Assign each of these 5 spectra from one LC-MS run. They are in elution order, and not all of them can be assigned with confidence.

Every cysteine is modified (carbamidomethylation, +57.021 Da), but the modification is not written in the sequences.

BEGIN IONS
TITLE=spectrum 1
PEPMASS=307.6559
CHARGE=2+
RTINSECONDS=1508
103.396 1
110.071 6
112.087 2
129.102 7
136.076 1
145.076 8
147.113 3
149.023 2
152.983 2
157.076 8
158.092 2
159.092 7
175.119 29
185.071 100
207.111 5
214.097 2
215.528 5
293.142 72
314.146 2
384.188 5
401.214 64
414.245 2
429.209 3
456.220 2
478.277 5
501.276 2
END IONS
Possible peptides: no confident match
Neutral mass: 613.297 Da

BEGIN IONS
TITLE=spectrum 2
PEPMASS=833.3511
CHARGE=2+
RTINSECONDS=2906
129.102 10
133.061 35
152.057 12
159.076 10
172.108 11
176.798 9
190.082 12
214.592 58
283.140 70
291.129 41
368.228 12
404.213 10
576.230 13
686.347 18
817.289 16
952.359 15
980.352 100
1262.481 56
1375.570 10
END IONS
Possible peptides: not identified
Neutral mass: 1664.688 Da

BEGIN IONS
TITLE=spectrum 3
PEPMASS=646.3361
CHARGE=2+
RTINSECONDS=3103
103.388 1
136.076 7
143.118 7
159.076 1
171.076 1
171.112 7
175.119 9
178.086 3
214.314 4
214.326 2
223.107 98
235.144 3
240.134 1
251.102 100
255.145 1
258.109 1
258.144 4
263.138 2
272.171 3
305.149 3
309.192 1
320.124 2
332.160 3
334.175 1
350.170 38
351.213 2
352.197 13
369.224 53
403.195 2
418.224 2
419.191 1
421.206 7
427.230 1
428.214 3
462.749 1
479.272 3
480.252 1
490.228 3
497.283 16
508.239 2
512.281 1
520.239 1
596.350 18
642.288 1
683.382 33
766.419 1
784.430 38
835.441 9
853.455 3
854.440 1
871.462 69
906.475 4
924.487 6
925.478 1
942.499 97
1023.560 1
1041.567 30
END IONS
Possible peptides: no peptide assigned
Neutral mass: 1290.658 Da

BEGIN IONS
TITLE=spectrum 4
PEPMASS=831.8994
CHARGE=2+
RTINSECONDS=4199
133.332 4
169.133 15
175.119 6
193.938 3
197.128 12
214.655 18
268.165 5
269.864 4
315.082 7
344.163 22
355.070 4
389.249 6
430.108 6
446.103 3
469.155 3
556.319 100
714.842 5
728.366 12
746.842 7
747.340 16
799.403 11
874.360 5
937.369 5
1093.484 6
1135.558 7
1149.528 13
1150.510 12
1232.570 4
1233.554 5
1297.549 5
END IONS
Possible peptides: unidentified
Neutral mass: 1661.784 Da

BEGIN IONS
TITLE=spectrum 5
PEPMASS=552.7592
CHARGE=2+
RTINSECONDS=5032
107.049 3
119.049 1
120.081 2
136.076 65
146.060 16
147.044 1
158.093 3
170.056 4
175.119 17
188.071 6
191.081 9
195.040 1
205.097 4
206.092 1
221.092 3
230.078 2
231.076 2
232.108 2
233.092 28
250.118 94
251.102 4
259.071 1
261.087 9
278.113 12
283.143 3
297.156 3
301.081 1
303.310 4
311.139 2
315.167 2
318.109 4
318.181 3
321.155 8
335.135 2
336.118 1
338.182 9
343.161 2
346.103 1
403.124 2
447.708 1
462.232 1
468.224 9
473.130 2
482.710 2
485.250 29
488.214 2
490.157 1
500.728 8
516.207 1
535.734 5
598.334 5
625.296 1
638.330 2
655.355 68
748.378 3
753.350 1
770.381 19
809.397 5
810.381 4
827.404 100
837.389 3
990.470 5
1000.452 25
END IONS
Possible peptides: no peptide assigned
Neutral mass: 1103.504 Da

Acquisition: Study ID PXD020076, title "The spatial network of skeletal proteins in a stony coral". Origin (species): Stylophora pistillata. The sample: material: skeleton (cleaned skeletal powder); treatment: BS3 cross-linking; extract: EDTA-soluble skeletal organic matrix. Cleavage enzyme: trypsin. Mass spectrometer: Q Exactive HF.